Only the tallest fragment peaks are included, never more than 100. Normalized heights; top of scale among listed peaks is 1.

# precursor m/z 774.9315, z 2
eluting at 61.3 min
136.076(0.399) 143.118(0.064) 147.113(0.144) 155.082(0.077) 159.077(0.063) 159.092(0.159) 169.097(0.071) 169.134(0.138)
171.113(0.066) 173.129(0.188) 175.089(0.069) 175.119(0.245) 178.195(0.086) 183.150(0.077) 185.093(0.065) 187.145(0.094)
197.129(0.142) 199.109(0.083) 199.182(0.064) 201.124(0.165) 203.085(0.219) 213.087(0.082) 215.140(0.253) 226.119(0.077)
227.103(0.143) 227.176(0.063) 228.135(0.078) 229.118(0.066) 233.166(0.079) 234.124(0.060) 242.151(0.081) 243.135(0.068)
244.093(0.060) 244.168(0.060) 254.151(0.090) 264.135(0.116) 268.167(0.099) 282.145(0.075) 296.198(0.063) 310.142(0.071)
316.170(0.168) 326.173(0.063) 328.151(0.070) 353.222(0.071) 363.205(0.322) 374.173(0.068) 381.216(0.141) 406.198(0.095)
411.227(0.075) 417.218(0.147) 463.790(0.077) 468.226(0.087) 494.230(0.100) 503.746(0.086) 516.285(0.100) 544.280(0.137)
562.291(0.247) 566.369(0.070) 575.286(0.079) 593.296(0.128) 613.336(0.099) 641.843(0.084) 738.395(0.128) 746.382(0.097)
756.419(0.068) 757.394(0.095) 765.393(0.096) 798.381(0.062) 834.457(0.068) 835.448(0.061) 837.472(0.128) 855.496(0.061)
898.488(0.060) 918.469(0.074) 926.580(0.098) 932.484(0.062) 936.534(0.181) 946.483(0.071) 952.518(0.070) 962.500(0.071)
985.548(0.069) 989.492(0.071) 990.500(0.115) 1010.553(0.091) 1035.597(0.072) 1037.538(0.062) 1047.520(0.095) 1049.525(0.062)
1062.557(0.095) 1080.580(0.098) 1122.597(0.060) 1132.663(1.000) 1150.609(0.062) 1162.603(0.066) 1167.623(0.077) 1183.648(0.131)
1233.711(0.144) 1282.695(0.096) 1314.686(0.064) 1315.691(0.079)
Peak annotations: 136.076 is imm Y | 159.092 is imm W | 175.089 is a(2)+ | 175.119 is y(1)+ | 203.085 is b(2)+ | 296.198 is int. PVV | 316.170 is b(3)+ | 417.218 is b(4)+ | 613.336 is b(6)+ | 738.395 is y(5)+ | 837.472 is y(6)+ | 936.534 is y(7)+ | 1035.597 is y(8)+ | 1132.663 is y(9)+ | 1233.711 is y(10)+
Candidate peptides:
#1 MALTPVVVTLWYR (prob. 0.99)
PTMs: none
Formula: C74H117N17O17S
Mass error: -3.2 ppm
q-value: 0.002
Taxon: Homo sapiens
Neutral mass: 1547.848 Da
Termini: one end was not made by the enzyme
Residues the ladder does not order: M1-A2, T9-Y12

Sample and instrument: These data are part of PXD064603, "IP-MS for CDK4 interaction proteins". Sample: Homo sapiens. Peptides were generated by digestion with trypsin. The peptide ions were fragmented by HCD; the mass spectrometer was Orbitrap Fusion Lumos.